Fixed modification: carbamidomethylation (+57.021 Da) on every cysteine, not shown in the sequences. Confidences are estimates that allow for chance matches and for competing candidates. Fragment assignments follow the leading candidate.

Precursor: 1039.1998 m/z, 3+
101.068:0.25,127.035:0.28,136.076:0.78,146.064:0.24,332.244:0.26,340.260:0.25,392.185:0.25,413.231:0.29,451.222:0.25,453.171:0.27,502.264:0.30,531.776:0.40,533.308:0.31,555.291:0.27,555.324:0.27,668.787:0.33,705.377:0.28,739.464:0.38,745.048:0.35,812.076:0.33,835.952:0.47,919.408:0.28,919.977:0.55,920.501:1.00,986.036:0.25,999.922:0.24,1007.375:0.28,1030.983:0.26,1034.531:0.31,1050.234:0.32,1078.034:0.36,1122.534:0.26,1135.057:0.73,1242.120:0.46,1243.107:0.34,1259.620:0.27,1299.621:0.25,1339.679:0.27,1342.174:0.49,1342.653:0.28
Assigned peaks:
835.952,y16^2+
919.977,y18^2+ +PA
1135.057,y22^2+
1242.120,y24^2+ +DV
1342.174,y26^2+ +SI
502.264,b5-H2O
1259.620,b12-H2O
136.076,Y immonium
Proposed peptides:
- GVYISIDVDSLDPAFAPGVSHIEPGGLSFR (about even, 60%)
Measured neutral mass: 3114.578 Da

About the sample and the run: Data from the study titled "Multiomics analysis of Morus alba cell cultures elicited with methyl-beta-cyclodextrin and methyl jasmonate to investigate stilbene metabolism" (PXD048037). The sample comes from Morus alba. Conditions of this sample: material: suspension culture cells; extract: total protein, phenol extraction, tryptic digest. Protease used: trypsin. Instrument used: 6550 iFunnel Q-TOF LC/MS. Fragmentation used: CID.